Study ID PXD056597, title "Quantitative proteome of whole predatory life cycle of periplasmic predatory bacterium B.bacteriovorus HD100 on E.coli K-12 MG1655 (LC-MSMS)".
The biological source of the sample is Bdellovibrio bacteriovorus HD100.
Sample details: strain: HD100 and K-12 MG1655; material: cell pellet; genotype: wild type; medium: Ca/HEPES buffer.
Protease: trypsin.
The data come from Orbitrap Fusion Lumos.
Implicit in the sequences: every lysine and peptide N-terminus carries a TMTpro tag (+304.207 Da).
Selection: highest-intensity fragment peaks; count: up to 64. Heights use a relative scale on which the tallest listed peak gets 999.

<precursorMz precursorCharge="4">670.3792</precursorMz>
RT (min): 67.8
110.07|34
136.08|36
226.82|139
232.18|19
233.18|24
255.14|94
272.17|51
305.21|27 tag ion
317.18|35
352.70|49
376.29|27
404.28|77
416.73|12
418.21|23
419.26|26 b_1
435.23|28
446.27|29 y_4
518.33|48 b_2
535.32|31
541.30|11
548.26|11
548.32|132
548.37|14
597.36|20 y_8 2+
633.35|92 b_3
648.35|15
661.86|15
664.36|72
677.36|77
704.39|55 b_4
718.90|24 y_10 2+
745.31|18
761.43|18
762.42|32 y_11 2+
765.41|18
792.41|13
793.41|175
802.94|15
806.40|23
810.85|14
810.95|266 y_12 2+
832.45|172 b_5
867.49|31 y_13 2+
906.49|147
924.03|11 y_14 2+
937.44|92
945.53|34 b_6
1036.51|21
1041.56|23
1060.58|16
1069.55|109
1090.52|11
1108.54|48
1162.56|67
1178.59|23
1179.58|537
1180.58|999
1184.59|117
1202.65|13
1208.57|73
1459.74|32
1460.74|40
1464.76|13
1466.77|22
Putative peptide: NVDAQLLPSNESLKDTVAR
Reliability: confident, 99%
PTMs: only the fixed ones
Chemical formula: C103[13C]14H198N28[15N]4O38
Theoretical neutral mass: 2677.4896 Da
Intensity explained: 19%
Backbone bonds with an ion: 11 of 18
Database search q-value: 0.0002
Protein match: 2,3-bisphosphoglycerate-dependent phosphoglycerate mutase (gpmA, Q6MJP3)
Position in protein: 140-158
Species: Bdellovibrio bacteriovorus
Stretches of unproven order: N10-E11, S12-D15, T16-R19
Probable co-eluting peptide: VMEELYPR [z=2] - y_2 = 272.17 | y_3 = 435.23 | b_2 = 535.32 | y_4 = 548.32 | b_3 = 664.36 | y_5 = 677.36 | b_4 = 793.41 | y_6 = 806.40 | b_5 = 906.49 | y_7 = 937.44 | b_6 = 1069.55